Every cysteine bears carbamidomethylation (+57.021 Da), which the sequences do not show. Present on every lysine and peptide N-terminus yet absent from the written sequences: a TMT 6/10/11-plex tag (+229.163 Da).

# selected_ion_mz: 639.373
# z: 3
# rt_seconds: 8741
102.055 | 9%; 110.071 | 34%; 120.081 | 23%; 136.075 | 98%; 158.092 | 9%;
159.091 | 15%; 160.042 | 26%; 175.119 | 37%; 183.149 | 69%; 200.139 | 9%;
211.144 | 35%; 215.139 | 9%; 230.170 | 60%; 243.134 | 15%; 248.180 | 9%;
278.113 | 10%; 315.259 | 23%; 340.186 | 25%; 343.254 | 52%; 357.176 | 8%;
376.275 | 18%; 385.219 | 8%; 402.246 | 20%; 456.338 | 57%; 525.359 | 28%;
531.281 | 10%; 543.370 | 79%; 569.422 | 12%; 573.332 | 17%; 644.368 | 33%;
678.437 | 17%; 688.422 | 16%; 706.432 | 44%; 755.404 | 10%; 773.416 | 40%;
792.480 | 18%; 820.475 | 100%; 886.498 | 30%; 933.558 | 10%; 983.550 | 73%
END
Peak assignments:
175.119: y1
402.246: y3
644.368: y5
773.416: y6
886.498: y7
983.550: y8
343.254: b1
456.338: b2
543.370: b3
706.432: b4
820.475: b5
933.558: b6
158.092: y1-NH3
385.219: y3-NH3
755.404: y6-H2O
525.359: b3-H2O
688.422: b4-H2O
315.259: a1
678.437: a4
792.480: a5
183.149: internal-LP-CO
211.144: internal-LP
215.139: internal-LE-CO
243.134: internal-LE
278.113: internal-YN
340.186: internal-PLE
357.176: internal-LEN
102.055: immonium E
136.075: immonium Y
230.170: intact tag
Suggested sequence: ILSYNLPLELENLR (confident, 99%)
Elemental formula: C85[13C]4H147N20[15N]O25; Intensity explained: 86%; Cleavages seen: 11 of 13; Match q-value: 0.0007; Protein: Choline kinase alpha (Chka, O54804); Location: 273-286; Protein's organism: Mus musculus

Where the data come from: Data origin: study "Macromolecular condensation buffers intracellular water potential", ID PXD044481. This one is from Mus musculus. Experimental condition: material: primary lung fibroblasts; tmt channels: control, hypoosmotic, hyperosmotic, low temperature, high temperature (duplicates) mixed in one run. Digestion of the proteins employed trypsin. MS/MS on Q Exactive, fragmentation by HCD.